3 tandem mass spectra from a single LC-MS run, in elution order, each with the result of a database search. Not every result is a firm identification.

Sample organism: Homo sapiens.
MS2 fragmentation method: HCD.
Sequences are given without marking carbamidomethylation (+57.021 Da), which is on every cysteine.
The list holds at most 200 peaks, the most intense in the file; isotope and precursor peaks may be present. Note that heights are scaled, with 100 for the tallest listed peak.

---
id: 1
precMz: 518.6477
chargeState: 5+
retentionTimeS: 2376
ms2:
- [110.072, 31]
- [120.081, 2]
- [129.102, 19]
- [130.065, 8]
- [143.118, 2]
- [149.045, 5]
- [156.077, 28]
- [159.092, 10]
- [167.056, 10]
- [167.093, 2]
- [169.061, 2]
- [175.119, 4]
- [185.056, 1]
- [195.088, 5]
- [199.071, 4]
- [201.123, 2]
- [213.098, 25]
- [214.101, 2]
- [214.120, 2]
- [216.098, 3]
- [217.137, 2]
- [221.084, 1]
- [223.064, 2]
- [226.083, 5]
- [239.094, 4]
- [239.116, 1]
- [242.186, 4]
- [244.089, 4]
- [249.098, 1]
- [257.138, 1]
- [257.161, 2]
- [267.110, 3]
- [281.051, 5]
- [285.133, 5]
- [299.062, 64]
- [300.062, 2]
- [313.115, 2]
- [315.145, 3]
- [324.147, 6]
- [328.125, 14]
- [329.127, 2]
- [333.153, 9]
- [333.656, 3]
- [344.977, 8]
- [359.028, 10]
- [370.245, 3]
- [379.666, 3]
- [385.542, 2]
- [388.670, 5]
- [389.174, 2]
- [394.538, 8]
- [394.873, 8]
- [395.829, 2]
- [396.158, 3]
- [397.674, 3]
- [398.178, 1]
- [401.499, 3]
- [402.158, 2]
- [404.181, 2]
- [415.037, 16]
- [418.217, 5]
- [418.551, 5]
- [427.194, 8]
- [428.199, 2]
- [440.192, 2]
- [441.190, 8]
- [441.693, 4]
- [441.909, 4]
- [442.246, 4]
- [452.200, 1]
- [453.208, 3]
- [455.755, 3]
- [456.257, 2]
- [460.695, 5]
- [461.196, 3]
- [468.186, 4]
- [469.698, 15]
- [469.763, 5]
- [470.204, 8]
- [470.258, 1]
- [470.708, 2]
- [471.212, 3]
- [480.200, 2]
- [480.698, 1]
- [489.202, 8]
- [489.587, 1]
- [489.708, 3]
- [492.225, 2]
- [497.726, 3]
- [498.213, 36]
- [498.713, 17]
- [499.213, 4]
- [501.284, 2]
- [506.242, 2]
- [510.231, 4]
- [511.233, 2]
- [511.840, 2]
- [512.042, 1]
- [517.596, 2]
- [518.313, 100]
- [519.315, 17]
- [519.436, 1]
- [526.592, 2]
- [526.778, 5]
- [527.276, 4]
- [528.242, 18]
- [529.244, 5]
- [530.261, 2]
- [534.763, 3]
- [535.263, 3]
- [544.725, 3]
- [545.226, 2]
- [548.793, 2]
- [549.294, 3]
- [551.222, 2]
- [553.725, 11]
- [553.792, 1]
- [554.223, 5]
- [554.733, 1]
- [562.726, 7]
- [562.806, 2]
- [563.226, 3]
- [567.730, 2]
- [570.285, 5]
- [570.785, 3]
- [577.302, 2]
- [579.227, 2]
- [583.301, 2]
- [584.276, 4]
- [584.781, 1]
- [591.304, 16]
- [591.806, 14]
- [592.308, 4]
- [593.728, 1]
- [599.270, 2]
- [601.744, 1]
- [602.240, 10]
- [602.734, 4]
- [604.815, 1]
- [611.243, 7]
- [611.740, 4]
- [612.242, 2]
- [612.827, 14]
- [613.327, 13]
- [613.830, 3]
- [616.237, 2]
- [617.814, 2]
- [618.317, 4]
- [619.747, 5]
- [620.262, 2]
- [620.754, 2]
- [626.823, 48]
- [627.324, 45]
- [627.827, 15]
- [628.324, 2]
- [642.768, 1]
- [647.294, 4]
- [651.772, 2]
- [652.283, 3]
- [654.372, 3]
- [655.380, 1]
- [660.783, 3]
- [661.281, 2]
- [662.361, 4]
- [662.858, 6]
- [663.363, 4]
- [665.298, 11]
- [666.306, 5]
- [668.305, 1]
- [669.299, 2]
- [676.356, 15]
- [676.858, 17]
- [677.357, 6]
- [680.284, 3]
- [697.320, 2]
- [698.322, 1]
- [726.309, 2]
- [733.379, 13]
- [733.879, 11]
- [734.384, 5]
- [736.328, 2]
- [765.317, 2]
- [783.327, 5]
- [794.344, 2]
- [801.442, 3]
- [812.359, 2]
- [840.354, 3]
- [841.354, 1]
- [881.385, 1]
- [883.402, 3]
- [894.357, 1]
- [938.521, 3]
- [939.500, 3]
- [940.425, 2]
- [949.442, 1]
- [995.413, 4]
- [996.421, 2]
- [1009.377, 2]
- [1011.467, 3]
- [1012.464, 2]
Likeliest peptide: LKQFHFHWGAVNEGGSEHTVDGH (0.99)
Modifications: none
Calculated monoisotopic mass: 2588.1945 Da
Explained intensity: 54%
Bond coverage: 18 of 22
Neutral mass: 2588.202 Da
Fragment matches: Imm-H at 110.072, Imm-F at 120.081, y1 at 156.077, Imm-W at 159.092, y2-H2O at 195.088, internal-TV at 201.123, y2 at 213.098, y2 iso1 at 214.101, internal-VN at 214.120, internal-HT at 239.116, b2 at 242.186, internal-EH-H2O at 249.098, internal-FH-CO at 257.138, internal-KQ at 257.161, internal-EH at 267.110, internal-FH at 285.133, internal-WGA at 315.145, y6-H2O++ at 324.147, y3 at 328.125, y3 iso1 at 329.127, y6++ at 333.153, y6++ iso1 at 333.656, b3 at 370.245, y7-H2O++ at 388.670, y7-H2O++ iso1 at 389.174, b9+++ at 394.538, b9+++ iso1 at 394.873, y7++ at 397.674, y7++ iso1 at 398.178, b10+++ at 418.217, b10+++ iso1 at 418.551, y4 at 427.194, y4 iso1 at 428.199, y8++ at 441.190, y8++ iso1 at 441.693, internal-HTVD at 453.208, y9-H2O++ at 460.695, y9-H2O++ iso1 at 461.196, y9++ at 469.698, y9++ iso1 at 470.204, y9++ iso2 at 470.708, internal-FHW at 471.212, y10-H2O++ at 489.202, y10-H2O++ iso1 at 489.708, y10++ at 498.213, y10++ iso1 at 498.713, y10++ iso2 at 499.213, y5-H2O at 510.231, y5-H2O iso1 at 511.233, y5 at 528.242, y5 iso1 at 529.244, y11-H2O++ at 553.725, b8-H2O++ at 553.792, y11-H2O++ iso1 at 554.223, b15+++ at 570.285, b9++ at 591.304, b9++ iso1 at 591.806, b9++ iso2 at 592.308, y12-NH3++ at 611.243, y12-NH3++ iso1 at 611.740, y12-NH3++ iso2 at 612.242, b10-H2O++ at 617.814, b10++ at 626.823, b10++ iso1 at 627.324, b10++ iso2 at 627.827, b10++ iso3 at 628.324, y6-H2O at 647.294, b5 at 654.372, b5 iso1 at 655.380, y13-NH3++ at 660.783, y13-NH3++ iso1 at 661.281, y6 at 665.298, y6 iso1 at 666.306, b11++ at 676.356, b11++ iso1 at 676.858, b11++ iso2 at 677.357, b12++ at 733.379, b12++ iso1 at 733.879, b12++ iso2 at 734.384, y7 at 794.344, b6 at 801.442, y10 at 995.413, y10 iso1 at 996.421

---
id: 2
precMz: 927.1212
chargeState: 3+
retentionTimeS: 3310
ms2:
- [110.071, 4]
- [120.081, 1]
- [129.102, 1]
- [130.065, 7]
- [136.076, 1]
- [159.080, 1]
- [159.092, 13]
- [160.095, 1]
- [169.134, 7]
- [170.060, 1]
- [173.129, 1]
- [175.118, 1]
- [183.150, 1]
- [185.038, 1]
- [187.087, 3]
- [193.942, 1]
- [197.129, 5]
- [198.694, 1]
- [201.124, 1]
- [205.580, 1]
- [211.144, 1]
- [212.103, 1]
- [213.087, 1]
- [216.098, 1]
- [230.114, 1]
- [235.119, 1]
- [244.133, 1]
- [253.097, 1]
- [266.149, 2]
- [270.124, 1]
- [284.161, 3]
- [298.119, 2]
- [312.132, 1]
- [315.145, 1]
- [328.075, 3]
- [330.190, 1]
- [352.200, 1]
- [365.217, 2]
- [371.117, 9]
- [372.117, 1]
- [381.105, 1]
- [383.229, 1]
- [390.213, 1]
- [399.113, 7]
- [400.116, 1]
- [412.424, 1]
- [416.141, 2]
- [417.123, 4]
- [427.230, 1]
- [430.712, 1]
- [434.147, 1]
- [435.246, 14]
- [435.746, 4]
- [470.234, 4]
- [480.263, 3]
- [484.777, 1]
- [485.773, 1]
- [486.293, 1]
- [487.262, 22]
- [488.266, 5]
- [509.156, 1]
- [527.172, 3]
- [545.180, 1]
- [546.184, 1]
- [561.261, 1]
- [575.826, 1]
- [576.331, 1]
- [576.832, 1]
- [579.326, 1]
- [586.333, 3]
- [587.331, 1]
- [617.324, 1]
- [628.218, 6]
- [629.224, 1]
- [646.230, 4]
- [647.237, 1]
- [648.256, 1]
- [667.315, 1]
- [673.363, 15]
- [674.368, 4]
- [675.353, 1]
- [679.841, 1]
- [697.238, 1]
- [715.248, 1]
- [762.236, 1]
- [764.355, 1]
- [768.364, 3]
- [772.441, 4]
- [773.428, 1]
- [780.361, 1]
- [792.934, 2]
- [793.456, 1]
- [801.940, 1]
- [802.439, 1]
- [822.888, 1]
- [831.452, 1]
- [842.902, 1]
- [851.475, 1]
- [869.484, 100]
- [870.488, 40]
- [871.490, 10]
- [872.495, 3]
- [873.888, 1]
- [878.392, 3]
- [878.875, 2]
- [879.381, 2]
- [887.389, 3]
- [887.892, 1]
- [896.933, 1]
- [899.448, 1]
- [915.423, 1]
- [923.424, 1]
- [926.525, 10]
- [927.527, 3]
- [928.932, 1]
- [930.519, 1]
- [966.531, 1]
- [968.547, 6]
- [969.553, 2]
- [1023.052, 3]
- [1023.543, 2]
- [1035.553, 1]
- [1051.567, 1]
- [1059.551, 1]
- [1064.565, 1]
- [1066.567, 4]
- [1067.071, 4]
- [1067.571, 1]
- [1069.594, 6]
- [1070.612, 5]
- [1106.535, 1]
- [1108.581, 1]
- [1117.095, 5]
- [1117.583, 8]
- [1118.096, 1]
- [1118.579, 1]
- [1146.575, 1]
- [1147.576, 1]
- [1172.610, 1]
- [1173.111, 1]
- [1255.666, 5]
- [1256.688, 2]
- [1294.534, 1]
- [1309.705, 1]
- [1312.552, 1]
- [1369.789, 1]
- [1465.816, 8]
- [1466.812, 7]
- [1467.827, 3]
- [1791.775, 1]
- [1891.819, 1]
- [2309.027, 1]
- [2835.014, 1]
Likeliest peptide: CAWQ[Deamidated]TSNNTLHPLWTVPVSVPGGTR (0.55) or CAWQTSNNTLHPLWTVPVSVPGGTR as its M+1 isotope (0.35) or none of these (0.10)
Neutral mass: 2778.342 Da
Fragment matches (top candidate): Imm-H at 110.071, Imm-W at 159.092, Imm-W iso1 at 160.095, internal-VP-CO at 169.134, internal-TV-CO at 173.129, y1 at 175.118, internal-PL-CO at 183.150, internal-VP at 197.129, internal-TV at 201.124, internal-PL at 211.144, internal-PGG at 212.103, internal-NT at 216.098, internal-HP at 235.119, y5++ at 244.133, internal-PVS-H2O at 266.149, internal-PVS at 284.161, internal-TLH at 352.200, internal-VPVS at 383.229, y4 at 390.213, y9++ at 435.246, y9++ iso1 at 435.746, y5-NH3 at 470.234, y10++ at 484.777, y5 at 487.262, y5 iso1 at 488.266, y6 at 586.333, y6 iso1 at 587.331, y7 at 673.363, y7 iso1 at 674.368, y15-H2O++ at 792.934, y15++ at 801.940, y15++ iso1 at 802.439, y9-H2O at 851.475, y9 at 869.484, y9 iso1 at 870.488, y9 iso2 at 871.490, y9 iso3 at 872.495, y10 at 968.547, y10 iso1 at 969.553, y19++ at 1023.052, y20++ at 1066.567, y20++ iso1 at 1067.071, y20++ iso2 at 1067.571, y11 at 1069.594, y21-NH3++ at 1108.581, y21++ at 1117.095, y22-H2O++ at 1172.610, y22-H2O++ iso1 at 1173.111, y12 at 1255.666, y14 at 1465.816, y14 iso1 at 1466.812, y14 iso2 at 1467.827

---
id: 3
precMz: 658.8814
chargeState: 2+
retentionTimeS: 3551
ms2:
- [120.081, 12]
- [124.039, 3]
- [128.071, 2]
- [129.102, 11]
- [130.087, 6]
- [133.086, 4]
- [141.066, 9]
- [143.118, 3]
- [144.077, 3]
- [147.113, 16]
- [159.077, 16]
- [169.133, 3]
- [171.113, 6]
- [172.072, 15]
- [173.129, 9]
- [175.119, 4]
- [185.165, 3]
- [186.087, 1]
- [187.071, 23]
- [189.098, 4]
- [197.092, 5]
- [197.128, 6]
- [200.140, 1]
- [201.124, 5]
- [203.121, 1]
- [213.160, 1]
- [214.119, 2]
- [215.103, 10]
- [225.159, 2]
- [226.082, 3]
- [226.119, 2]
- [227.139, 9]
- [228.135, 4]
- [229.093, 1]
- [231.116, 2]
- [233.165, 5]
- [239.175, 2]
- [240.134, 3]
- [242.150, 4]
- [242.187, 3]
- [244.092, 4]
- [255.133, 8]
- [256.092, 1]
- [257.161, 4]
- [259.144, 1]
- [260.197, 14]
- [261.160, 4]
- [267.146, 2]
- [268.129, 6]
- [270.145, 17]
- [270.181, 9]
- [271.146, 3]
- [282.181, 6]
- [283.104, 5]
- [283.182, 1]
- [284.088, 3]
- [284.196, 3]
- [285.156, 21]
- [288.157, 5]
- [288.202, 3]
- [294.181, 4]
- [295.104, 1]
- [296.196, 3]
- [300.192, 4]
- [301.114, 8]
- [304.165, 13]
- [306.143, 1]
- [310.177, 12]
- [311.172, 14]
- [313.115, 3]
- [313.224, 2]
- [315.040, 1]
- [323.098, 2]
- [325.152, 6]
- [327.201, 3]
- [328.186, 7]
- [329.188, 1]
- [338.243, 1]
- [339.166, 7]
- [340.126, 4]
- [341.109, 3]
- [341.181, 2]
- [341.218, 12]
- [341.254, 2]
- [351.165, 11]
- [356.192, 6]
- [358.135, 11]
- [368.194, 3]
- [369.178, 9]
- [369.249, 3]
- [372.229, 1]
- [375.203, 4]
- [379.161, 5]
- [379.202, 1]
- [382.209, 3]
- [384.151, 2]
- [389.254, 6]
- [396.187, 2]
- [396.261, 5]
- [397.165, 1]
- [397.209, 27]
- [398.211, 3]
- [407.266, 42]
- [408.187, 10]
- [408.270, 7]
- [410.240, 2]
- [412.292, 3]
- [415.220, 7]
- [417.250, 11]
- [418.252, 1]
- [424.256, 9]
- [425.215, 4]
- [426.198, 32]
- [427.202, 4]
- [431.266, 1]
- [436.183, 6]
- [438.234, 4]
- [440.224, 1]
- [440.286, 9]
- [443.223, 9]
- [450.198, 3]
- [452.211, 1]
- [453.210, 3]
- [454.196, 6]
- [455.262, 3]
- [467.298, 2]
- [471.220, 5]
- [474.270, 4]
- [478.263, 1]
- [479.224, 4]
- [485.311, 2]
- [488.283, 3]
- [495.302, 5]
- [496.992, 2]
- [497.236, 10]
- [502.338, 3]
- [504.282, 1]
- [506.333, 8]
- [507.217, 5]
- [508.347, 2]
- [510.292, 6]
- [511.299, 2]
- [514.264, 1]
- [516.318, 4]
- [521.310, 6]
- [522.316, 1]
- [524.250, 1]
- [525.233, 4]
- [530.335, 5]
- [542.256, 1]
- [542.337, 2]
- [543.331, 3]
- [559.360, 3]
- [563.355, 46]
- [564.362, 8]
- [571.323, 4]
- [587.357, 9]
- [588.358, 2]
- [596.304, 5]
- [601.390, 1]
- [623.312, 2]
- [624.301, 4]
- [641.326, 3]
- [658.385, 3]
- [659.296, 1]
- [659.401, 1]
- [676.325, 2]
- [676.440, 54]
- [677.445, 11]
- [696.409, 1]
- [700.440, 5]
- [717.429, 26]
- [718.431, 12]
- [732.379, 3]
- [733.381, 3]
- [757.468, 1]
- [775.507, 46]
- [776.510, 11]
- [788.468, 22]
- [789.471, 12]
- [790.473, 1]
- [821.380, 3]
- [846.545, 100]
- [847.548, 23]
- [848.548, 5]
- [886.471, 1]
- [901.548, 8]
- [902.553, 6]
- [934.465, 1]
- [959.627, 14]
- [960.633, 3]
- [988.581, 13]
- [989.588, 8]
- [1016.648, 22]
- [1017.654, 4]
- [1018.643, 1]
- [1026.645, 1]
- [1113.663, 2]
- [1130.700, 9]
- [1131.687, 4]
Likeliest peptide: GENGLAVIGVFLK (0.99)
Modifications: none
Calculated monoisotopic mass: 1315.7500 Da
Explained intensity: 53%
Bond coverage: 11 of 12
Neutral mass: 1315.748 Da
Fragment matches: Imm-F at 120.081, y1-H2O at 129.102, y1-NH3 at 130.087, internal-GL-CO at 143.118, internal-NG-CO at 144.077, y1 at 147.113, a2 at 159.077, internal-GL at 171.113, internal-NG at 172.072, internal-VI-CO at 185.165, b2 at 187.071, internal-VI at 213.160, internal-EN-H2O at 226.082, internal-FL-CO at 233.165, internal-GLA at 242.150, y2-H2O at 242.187, internal-EN at 244.092, y2 at 260.197, internal-FL at 261.160, internal-VIG at 270.181, b3-H2O at 283.104, b3-NH3 at 284.088, internal-LAV at 284.196, internal-NGL at 285.156, b3 at 301.114, internal-GVF at 304.165, b4-H2O at 340.126, b4-NH3 at 341.109, internal-GLAV at 341.218, internal-NGLA at 356.192, b4 at 358.135, internal-VIGV at 369.249, y3-H2O at 389.254, y3 at 407.266, y3 iso1 at 408.270, internal-IGVF at 417.250, internal-IGVF iso1 at 418.252, a5 at 443.223, b5-H2O at 453.210, b5-NH3 at 454.196, b5 at 471.220, y4 at 506.333, a6 at 514.264, b6-H2O at 524.250, b6-NH3 at 525.233, b6 at 542.256, y5 at 563.355, y5 iso1 at 564.362, b7-H2O at 623.312, b7-NH3 at 624.301, b7 at 641.326, y6 at 676.440, y6 iso1 at 677.445, y7 at 775.507, y7 iso1 at 776.510, y8 at 846.545, y8 iso1 at 847.548, y8 iso2 at 848.548, y9 at 959.627, y9 iso1 at 960.633, y10 at 1016.648, y10 iso1 at 1017.654, y11-NH3 at 1113.663, y11 at 1130.700